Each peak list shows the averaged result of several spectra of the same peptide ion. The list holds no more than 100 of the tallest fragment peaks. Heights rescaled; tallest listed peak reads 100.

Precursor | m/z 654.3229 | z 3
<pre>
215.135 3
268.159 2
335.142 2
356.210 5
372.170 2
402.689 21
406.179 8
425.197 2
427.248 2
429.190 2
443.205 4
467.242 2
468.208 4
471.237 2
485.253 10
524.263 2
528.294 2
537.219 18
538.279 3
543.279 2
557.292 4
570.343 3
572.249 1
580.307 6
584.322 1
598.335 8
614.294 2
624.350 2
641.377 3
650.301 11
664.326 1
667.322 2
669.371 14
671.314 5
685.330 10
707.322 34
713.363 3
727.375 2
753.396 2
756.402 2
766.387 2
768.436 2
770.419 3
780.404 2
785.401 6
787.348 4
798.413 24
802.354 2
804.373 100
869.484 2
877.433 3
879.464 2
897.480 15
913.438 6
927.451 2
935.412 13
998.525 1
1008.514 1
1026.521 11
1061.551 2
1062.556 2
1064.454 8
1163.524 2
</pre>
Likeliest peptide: LEIELAEVEMPGLMAC[Carbamidomethyl]R
Probability correct: 99%
Competing matches: none found
Mods: carbamidomethylation on C16; Elemental formula: C83H141N21O27S3; Monoisotopic mass: 1959.9468 Da
What each peak is:
804.373,y7
707.322,y6
798.413,b7
402.689,y7(2+)
537.219,y4
897.480,b8
669.371,b6
935.412,y8
1026.521,b9
650.301,y5
485.253,b4
598.335,b5
406.179,y3
1064.454,y9
356.210,b3
443.205,internal ELAE
787.348,y7-NH3
468.208,y8(2+)
570.343,a5
770.419,a7
641.377,a6
215.135,a2
869.484,a8
268.159,internal PGL
372.170,internal EIE
429.190,internal AEVE
879.464,b8-H2O
467.242,b4-H2O
780.404,b7-H2O
427.248,internal IELA
1163.524,y10
335.142,y2
1008.514,b9-H2O
998.525,a9

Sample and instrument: This sample is of Zea mays origin. Tandem mass spectra were obtained by CID.